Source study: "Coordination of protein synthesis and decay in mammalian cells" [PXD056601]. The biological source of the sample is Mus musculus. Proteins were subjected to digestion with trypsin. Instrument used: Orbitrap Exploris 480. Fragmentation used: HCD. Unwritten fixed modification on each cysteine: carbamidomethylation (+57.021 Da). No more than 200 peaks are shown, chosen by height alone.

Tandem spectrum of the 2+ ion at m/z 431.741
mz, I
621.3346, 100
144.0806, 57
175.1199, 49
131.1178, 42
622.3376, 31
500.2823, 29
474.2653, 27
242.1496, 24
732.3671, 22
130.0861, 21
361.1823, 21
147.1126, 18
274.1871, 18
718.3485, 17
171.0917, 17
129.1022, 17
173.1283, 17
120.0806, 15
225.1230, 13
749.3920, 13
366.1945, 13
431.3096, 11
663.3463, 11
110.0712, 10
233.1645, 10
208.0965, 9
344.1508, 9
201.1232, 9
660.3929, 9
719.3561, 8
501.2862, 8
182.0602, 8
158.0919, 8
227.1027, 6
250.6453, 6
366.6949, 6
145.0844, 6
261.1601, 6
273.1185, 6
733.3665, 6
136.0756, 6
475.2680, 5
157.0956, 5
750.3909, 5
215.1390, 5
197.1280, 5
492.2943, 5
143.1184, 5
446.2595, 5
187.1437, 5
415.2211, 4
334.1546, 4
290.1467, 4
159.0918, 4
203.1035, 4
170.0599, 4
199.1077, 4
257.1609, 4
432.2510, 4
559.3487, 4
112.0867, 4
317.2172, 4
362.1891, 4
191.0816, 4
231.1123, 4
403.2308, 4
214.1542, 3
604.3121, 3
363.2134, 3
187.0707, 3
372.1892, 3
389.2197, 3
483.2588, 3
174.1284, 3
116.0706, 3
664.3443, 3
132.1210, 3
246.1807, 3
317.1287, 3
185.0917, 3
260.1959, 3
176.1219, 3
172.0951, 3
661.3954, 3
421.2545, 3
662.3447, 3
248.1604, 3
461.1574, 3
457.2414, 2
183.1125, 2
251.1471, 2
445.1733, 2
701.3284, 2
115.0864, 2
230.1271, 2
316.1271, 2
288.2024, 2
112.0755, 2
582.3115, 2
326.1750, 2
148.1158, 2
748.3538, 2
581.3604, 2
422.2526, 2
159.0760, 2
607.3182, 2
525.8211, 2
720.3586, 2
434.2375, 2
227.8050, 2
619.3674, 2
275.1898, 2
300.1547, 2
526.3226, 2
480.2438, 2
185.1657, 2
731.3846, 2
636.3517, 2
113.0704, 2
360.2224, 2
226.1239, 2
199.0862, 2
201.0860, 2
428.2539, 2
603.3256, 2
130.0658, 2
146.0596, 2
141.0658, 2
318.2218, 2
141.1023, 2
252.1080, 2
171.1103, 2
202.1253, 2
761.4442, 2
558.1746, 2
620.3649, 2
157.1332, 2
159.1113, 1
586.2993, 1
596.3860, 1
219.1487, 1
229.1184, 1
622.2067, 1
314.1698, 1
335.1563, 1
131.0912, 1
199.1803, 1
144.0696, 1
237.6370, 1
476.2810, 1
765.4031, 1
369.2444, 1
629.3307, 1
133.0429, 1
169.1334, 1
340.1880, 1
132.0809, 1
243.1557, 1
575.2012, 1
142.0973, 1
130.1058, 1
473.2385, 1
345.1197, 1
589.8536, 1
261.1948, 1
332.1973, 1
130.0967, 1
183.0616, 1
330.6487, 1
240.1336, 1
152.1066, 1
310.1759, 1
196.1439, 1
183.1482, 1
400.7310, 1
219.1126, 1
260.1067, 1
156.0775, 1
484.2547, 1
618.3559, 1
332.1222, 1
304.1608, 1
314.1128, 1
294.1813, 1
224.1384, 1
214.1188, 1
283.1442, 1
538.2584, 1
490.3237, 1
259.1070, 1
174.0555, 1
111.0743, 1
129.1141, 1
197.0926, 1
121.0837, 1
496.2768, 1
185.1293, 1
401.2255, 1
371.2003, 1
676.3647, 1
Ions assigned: 175.1199 y1, 290.1467 y2, 361.1823 y3, 474.2653 y4, 237.6370 y4^2+, 621.3346 y5, 749.3920 y6, 242.1496 b2, 389.2197 b3, 158.0919 y1-NH3, 273.1185 y2-NH3, 344.1508 y3-NH3, 457.2414 y4-NH3, 603.3256 y5-H2O, 604.3121 y5-NH3, 731.3846 y6-H2O, 732.3671 y6-NH3, 366.1945 y6-H2O^2+, 224.1384 b2-H2O, 225.1230 b2-NH3, 372.1892 b3-NH3, 214.1542 a2, 300.1547 internal-IAD, 332.1973 internal-FIA, 112.0867 imm(R-NH3), 120.0806 imm(F), 129.1141 imm(R), 121.0837 imm(F) 13C, 176.1219 y1 13C, 226.1239 b2-NH3 13C, 243.1557 b2 13C, 362.1891 y3 13C, 366.6949 y6-H2O^2+ 13C, 475.2680 y4 13C, 622.3376 y5 13C, 733.3665 y6-NH3 13C, 750.3909 y6 13C
Peptide call: LQFIADR
Probability correct: 99%
Alternatives: none
Modifications: none; Elemental formula: C39H63N11O11; Theoretical neutral mass: 861.4709 Da; Matched intensity: 38%; Protein: COP9 signalosome complex subunit 1 (Gps1, Q99LD4); Measured neutral mass: 861.467 Da